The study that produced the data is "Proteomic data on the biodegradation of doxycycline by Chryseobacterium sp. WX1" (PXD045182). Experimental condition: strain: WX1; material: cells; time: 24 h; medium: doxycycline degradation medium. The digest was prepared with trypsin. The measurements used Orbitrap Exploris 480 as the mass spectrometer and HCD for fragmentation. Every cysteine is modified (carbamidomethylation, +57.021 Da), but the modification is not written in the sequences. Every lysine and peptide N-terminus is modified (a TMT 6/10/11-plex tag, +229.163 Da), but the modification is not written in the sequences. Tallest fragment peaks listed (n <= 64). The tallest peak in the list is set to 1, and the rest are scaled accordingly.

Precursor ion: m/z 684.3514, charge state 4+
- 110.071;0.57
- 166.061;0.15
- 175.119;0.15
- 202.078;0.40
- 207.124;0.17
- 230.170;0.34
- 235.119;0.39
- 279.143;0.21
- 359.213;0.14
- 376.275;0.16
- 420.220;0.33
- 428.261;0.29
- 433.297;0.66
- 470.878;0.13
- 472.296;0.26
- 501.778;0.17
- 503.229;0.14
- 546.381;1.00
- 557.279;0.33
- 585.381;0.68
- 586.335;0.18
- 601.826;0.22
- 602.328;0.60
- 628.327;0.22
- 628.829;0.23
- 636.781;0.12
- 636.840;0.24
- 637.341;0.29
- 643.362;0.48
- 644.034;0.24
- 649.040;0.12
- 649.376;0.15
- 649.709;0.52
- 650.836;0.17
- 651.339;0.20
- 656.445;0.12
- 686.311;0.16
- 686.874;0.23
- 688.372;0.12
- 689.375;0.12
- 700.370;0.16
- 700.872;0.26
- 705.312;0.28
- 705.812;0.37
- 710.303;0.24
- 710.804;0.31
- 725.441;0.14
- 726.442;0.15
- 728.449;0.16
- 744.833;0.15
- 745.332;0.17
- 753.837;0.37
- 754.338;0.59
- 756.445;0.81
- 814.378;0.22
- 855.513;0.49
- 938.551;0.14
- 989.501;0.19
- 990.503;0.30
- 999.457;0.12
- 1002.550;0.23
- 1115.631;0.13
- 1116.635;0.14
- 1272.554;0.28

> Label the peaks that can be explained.
175.119: y1 +R | 420.220: y4 +SSA | 557.279: y5 +H | 279.143: y5++ | 814.378: y8 +GAE | 999.457: y10 +GQ | 1272.554: y13 +GSE | 636.781: y13++ | 705.312: y14++ +H | 753.837: y15++ +P | 586.335: b3 +IQD | 643.362: b4 +G | 756.445: b5 +L | 855.513: b6 +V | 1002.550: b7 +M[+15.9949] | 1115.631: b8 +L | 744.833: y15-H2O++ | 938.551: b7-CH4SO | 728.449: a5 | 110.071: imm H | 230.170: cleaved tag | 705.812: y14++ M+1 | 745.332: y15-H2O++ M+1 | 754.338: y15++ M+1 | 1116.635: b8 M+1

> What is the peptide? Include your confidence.
IQDGLVM[+15.9949]LLPHGSEGQGAEHSSAR (0.99)

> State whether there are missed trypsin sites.
No missed sites.

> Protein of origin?
oxoglutarate dehydrogenase (succinyl-transferring) (EU348_07545, A0A411DKZ5, Chryseobacterium indologenes), residues 711 to 734 (shared; other genes: 5).

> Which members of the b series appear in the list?
b3, b4, b5, b6, b7 and b8.